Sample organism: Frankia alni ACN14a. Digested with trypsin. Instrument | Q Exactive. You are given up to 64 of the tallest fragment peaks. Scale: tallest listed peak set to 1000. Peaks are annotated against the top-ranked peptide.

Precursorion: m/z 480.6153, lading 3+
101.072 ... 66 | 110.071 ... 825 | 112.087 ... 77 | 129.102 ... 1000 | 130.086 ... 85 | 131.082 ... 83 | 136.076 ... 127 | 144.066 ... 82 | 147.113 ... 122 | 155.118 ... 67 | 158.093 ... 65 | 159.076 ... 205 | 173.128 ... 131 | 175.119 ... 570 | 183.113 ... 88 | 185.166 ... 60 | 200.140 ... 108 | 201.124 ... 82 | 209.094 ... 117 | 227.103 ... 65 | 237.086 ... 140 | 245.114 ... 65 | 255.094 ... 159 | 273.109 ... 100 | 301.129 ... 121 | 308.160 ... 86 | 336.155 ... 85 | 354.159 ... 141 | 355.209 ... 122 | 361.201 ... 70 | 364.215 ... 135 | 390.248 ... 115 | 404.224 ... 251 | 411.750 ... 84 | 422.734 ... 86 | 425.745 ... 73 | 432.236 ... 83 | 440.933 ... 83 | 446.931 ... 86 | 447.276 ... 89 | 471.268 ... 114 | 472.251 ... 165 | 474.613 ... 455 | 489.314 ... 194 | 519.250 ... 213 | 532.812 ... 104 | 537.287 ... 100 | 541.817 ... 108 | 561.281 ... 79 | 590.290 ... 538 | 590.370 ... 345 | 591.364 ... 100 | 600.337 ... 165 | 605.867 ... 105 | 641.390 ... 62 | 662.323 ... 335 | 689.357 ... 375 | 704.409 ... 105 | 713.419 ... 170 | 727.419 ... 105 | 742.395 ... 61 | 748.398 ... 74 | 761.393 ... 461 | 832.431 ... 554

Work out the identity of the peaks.
  175.119 y_1
  390.248 y_3
  489.314 y_4
  590.370 y_5
  727.419 y_6
  364.215 y_6^2
  541.817 y_9^2
  605.867 y_10^2
  641.390 y_11^2
  446.931 y_12^3
  159.076 b_2
  600.337 b_6
  713.419 b_7
  425.745 b_8^2
  158.093 y_1-NH3
  355.209 y_6-H2O^2
  411.750 y_7-H2O^2
  532.812 y_9-H2O^2
  131.082 a_2
  474.613 parent-H2O^3
  110.071 Imm-H
  112.087 Imm-R-NH3

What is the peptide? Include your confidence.
TGAKEILHTVSKR
Confidence in the match: confident, 99%
Looks chimeric with: KAVTEAWR [z=2] - b_2 200.140, y_2 361.201, y_3 432.236, y_4 561.281, y_5 662.323, y_6 761.393, y_7 832.431